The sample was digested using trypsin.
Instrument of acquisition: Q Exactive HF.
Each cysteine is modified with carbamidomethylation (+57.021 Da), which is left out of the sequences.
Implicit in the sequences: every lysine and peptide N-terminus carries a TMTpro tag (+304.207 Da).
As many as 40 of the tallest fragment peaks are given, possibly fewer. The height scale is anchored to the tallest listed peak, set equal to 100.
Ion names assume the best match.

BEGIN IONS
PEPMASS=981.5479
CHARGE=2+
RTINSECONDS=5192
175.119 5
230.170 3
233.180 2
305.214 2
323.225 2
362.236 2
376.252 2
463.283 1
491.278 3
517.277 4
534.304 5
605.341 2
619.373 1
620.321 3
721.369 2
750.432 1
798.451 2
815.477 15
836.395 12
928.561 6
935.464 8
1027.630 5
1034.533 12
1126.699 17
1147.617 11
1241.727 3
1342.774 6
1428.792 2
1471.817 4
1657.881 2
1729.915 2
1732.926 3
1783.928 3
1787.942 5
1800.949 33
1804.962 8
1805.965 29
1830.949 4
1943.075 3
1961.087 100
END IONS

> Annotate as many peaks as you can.
175.119 [y1], 534.304 [y4], 605.341 [y5], 815.477 [y7], 928.561 [y8], 1027.630 [y9], 1126.699 [y10], 1241.727 [y11], 1342.774 [y12], 1471.817 [y13], 362.236 [b1], 491.278 [b2], 620.321 [b3], 721.369 [b4], 836.395 [b5], 935.464 [b6], 1034.533 [b7], 1147.617 [b8], 1428.792 [b11], 517.277 [y4-17], 798.451 [y7-17], 463.283 [a2], 305.214 [intact tag]

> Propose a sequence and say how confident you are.
GEETDVVLPLAPYVR
P(correct): 99%